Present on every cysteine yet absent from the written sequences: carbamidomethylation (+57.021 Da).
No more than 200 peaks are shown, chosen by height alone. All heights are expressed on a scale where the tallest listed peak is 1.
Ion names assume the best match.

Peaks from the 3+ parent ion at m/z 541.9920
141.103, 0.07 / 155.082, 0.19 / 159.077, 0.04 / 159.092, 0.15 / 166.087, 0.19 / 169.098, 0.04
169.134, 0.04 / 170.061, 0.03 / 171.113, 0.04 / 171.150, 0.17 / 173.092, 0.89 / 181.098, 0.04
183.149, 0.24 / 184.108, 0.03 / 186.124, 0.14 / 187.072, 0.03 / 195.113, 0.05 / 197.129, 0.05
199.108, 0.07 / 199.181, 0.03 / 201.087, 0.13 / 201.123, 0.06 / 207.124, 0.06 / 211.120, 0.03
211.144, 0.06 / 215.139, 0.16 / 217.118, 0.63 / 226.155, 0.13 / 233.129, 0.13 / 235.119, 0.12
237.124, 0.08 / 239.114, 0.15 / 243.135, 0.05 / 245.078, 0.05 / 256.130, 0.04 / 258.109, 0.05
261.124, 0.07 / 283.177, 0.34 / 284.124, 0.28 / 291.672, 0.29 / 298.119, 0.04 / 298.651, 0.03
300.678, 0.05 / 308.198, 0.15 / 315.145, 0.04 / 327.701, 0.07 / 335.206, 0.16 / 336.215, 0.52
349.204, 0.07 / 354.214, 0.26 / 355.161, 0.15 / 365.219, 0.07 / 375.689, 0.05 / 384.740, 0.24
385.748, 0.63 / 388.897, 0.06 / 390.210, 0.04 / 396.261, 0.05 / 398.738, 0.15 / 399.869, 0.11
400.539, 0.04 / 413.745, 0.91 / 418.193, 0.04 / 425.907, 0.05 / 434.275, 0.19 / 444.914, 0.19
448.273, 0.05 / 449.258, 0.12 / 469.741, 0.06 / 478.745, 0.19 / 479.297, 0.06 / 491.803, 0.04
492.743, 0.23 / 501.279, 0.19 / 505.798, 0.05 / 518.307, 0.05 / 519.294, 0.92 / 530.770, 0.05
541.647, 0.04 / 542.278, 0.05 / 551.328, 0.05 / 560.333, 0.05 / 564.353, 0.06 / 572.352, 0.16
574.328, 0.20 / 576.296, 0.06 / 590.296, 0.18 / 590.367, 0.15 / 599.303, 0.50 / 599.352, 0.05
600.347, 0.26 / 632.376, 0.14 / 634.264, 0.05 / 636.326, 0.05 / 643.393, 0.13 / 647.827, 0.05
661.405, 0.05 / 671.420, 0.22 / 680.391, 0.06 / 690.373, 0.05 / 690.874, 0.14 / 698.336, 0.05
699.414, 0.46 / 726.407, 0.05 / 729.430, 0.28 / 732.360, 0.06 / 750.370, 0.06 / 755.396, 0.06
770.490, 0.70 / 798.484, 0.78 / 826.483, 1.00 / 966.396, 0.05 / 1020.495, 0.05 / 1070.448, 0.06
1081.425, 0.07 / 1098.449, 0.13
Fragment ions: 166.087 y1, 237.124 y2, 283.177 internal PGK, 291.672 b5-18^2, 300.678 b5^2, 308.198 internal PPL, 354.214 internal PGKA, 365.219 y3, 396.261 internal LPGK, 413.745 y8^2, 448.273 b8^2, 501.279 b4, 519.294 y5, 564.353 internal PLPGKA, 572.352 a5, 590.367 internal PPLPGK, 600.347 b5, 632.376 y6, 661.405 y13-17^2, 671.420 a6, 699.414 b6, 729.430 y7, 770.490 a7, 798.484 b7, 826.483 y8
Peptide: RESKVVVPPLPGKAF
Estimated confidence: 0.99
Molecular formula: C76H126N20O19 | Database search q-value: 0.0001 | Protein match: Sorting nexin-3 (Snx3, O70492) | Location: 83-97 | Neutral mass: 1622.954 Da

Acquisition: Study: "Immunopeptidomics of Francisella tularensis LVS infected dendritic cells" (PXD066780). The workflow contained no protease digestion step. Mass spectrometer: Q Exactive.